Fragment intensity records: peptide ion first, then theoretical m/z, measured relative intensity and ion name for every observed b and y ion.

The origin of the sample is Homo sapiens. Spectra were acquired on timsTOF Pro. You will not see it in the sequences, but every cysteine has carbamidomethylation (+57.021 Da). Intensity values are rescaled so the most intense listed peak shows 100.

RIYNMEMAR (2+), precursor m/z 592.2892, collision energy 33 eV
(1027.470, 5) [y8]
(1009.459, 5) [b8]
(938.422, 5) [b7]
(914.386, 20) [y7]
(807.382, 100) [b6]
(751.323, 5) [y6]
(678.339, 37) [b5]
(637.280, 25) [y5]
(547.299, 12) [b4]
(506.239, 13) [y4]
(433.256, 7) [b3]
(377.197, 21) [y3]

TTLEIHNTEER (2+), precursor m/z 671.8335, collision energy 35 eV
(1027.480, 32) [y8]
(910.463, 100) [b8]
(898.438, 17) [y7]
(785.354, 69) [y6]
(695.372, 34) [b6]
(648.295, 83) [y5]
(558.313, 45) [b5]
(534.252, 75) [y4]
(445.229, 51) [b4]
(433.204, 53) [y3]
(316.187, 13) [b3]
(304.162, 81) [y2]

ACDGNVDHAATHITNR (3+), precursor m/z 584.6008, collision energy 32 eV
(1249.501, 6) [b12]
(1135.560, 33) [y10]
(1112.443, 14) [b11]
(1020.533, 14) [y9]
(1011.395, 30) [b10]
(883.474, 53) [y8]
(840.879, 19) [y15^2]
(812.437, 57) [y7]
(760.864, 41) [y14^2]
(741.400, 34) [y6]
(732.320, 29) [b14^2]
(703.350, 100) [y13^2]
(640.353, 34) [y5]
(625.254, 7) [b12^2]
(617.818, 17) [y11^2]
(617.235, 7) [b6]
(568.284, 65) [y10^2]
(510.770, 42) [y9^2]
(503.294, 57) [y4]
(470.683, 38) [b9^2]
(404.123, 17) [b4]
(390.210, 39) [y3]
(347.102, 27) [b3]
(320.680, 45) [y5^2]
(289.162, 24) [y2]
(232.075, 21) [b2]

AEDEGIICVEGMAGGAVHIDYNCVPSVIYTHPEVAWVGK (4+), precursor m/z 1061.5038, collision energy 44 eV
(1628.781, 23) [y30^2]
(1434.711, 46) [y26^2]
(1406.200, 21) [y25^2]
(1399.737, 11) [y12]
(1342.171, 12) [y23^2]
(1292.636, 16) [y22^2]
(1286.653, 12) [y11]
(1281.059, 61) [b24^2]
(1167.565, 10) [y20^2]
(1116.488, 10) [b10]
(1110.051, 25) [y19^2]
(1022.542, 24) [y9]
(987.445, 85) [b9]
(971.498, 25) [y17^2]
(898.901, 45) [b18^2]
(891.483, 40) [y16^2]
(888.377, 11) [b8]
(885.483, 11) [y8]
(841.949, 56) [y15^2]
(788.430, 89) [y7]
(728.346, 49) [b7]
(700.372, 65) [y12^2]
(643.830, 54) [y11^2]
(615.262, 100) [b6]
(562.298, 56) [y10^2]
(502.178, 65) [b5]
(489.282, 10) [y4]
(445.157, 54) [b4]
(316.114, 43) [b3]
(204.134, 57) [y2]